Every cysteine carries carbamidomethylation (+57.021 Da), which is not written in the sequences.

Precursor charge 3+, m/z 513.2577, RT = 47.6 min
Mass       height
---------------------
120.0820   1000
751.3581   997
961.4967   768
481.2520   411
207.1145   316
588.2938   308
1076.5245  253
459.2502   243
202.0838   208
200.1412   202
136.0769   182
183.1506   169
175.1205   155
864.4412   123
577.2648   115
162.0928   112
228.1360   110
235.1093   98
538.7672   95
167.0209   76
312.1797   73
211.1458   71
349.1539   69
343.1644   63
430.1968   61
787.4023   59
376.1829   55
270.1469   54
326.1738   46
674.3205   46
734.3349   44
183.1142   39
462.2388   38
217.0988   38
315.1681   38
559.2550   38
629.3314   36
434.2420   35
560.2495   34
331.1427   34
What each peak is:
mz,ion
175.1205,y1+
312.1797,y2+
459.2502,y3+
588.2938,y4+
751.3581,y5+
376.1829,y5++
864.4412,y6+
961.4967,y7+
481.2520,y7++
1076.5245,y8+
538.7672,y8++
235.1093,b2+
349.1539,b3+
462.2388,b4+
577.2648,b5+
674.3205,b6+
787.4023,b7+
734.3349,y5-NH3+
217.0988,b2-H2O+
331.1427,b3-H2O+
559.2550,b5-H2O+
207.1145,a2+
434.2420,a4+
183.1506,internal-PI-CO
200.1412,internal-NI-CO
202.0838,internal-SN
211.1458,internal-PI
228.1360,internal-NI
315.1681,internal-SNI
326.1738,internal-IDP
343.1644,internal-NID
430.1968,internal-SNID
120.0820,imm F
136.0769,imm Y
Match: FSNIDPIYEFHR, 0.99
Chemical formula: C72H100N18O20 | Mass error: +9.8 ppm | Bonds covered: 10 of 11 | Source protein: FERM, ARHGEF and pleckstrin domain-containing protein 2 (FARP2, O94887)

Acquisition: Organism(s): Homo sapiens. Fragmentation used: HCD.